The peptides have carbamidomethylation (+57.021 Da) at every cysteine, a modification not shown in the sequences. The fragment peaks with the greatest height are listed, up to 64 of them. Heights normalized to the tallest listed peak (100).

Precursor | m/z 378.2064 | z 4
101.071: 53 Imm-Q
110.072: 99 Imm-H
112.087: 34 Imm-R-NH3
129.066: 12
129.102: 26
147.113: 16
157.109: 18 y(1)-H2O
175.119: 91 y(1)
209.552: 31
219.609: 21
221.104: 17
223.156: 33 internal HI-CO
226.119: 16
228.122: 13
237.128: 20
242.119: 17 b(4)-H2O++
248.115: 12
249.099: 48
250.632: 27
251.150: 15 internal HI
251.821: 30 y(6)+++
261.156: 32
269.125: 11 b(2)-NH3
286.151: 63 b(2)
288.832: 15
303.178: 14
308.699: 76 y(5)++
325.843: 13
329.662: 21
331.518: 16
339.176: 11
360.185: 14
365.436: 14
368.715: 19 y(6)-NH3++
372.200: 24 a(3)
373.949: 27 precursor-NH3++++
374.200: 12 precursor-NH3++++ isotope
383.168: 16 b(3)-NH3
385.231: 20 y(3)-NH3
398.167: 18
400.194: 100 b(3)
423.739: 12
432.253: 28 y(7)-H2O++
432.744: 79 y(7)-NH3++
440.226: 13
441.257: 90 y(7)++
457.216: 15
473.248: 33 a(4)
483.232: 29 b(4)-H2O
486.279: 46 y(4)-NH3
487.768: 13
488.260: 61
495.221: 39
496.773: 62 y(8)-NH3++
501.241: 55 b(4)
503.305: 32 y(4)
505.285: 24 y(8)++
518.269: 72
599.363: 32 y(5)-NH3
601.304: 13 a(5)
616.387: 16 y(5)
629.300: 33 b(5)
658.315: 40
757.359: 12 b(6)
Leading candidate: RENTQQHITARR
Probability correct: 99%
Mods: none
Chemical formula: C60H104N26O20
Explained intensity: 66%
Species: Homo sapiens
Measured neutral mass: 1508.796 Da
Residues whose order the peaks leave open: R1-E2, T9-R11

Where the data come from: organism=Homo sapiens. Sample details: material: stimulated saliva; extract: LysC and trypsin digest; method: nano-LC C18 reversed phase, Q Exactive HF, top12 DDA HCD. Digestion was done with trypsin. Acquired with HCD fragmentation.